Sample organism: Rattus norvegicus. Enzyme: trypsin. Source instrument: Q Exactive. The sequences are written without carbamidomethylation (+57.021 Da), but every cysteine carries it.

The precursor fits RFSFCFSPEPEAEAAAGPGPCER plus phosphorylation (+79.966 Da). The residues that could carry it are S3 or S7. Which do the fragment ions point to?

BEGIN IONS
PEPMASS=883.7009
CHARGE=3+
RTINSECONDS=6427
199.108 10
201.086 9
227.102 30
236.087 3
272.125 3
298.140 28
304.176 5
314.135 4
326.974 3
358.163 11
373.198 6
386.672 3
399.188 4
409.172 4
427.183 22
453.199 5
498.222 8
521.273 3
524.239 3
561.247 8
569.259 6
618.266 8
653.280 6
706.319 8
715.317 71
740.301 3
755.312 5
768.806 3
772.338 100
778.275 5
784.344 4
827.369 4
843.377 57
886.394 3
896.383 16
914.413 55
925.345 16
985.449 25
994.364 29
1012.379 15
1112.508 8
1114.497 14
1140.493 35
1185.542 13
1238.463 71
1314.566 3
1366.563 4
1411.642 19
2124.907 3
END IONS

Site = S3; peptide = RFS(+79.97)FCFSPEPEAEAAAGPGPCER. ion(s): b3++ at 236.087, b5+ at 778.275 and b6+ at 925.345 | fits: S3 | does not fit: S7.

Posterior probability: 0.98
Assignments: {"199.108": "int(PE-CO)", "201.086": "int(EA)", "227.102": "int(PE)", "236.087": "b3++", "272.125": "y4-H2O++", "298.140": "int(PEA)", "304.176": "b2+", "314.135": "int(SPE)", "358.163": "y6++", "373.198": "b3-H3PO4+", "386.672": "y7++", "427.183": "int(EPEA)", "453.199": "int(PEPE)", "498.222": "int(PEAEA)", "561.247": "y4+", "569.259": "int(PEAEAA)", "618.266": "y5+", "653.280": "int(PEPEAE)", "706.319": "y14++", "715.317": "y6+", "755.312": "y7-NH3+", "772.338": "y7+", "778.275": "b5+", "827.369": "b6-H3PO4+", "843.377": "y8+", "914.413": "y9+", "925.345": "b6+", "985.449": "y10+", "994.364": "b7-H2O+", "1012.379": "b7+", "1114.497": "y11+", "1140.493": "b9-H3PO4+", "1185.542": "y12+", "1238.463": "b9+", "1314.566": "y13+", "1366.563": "b11-H3PO4+", "1411.642": "y14+"}